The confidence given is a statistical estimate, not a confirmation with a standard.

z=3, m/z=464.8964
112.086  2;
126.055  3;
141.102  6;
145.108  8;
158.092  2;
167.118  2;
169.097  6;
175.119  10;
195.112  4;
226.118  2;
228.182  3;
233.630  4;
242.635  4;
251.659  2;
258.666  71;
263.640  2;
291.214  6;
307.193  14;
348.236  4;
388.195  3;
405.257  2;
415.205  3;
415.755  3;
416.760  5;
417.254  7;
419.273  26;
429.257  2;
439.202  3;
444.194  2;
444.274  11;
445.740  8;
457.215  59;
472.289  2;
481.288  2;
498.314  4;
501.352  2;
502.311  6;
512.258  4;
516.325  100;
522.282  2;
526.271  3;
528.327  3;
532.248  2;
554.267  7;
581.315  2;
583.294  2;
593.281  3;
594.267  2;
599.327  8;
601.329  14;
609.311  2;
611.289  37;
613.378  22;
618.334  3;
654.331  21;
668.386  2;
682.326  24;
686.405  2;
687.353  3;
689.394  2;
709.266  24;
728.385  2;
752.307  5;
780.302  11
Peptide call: [iTRAQ4plex]-NES[Phospho]PGAPPAGK[iTRAQ4plex] (prob. 99%)
Calculated mass: 1391.6690 Da
Matched intensity: 72%
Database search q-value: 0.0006
Protein: Regulator of G-protein signaling 3 (RGS3, P49796)
Observed mass: 1391.667 Da
Annotated peaks: int. AP-CO at 141.102, intact tag at 145.108, int. PP-CO at 167.118, int. AP at 169.097, int. PP at 195.112, int. PGA at 226.118, y4++ at 258.666, y1+ at 291.214, y5++ at 307.193, y2+ at 348.236, b2+ at 388.195, y3+ at 419.273, b3-H3PO4+ at 457.215, y4-H2O+ at 498.314, y4+ at 516.325, b4-H3PO4+ at 554.267, b5-H3PO4+ at 611.289, y5+ at 613.378, b6-H3PO4+ at 682.326, b5+ at 709.266, a6+ at 752.307, b6+ at 780.302

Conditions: Organism: Homo sapiens. Sample conditions: strain: HCT116; material: cells; extract: IMAC phosphopeptide enrichment; itraq mix: metastatic clone (116, 117) and non-metastatic parent clone (114, 115). Enzyme: trypsin. The experiment used LTQ Orbitrap Velos as its mass spectrometer.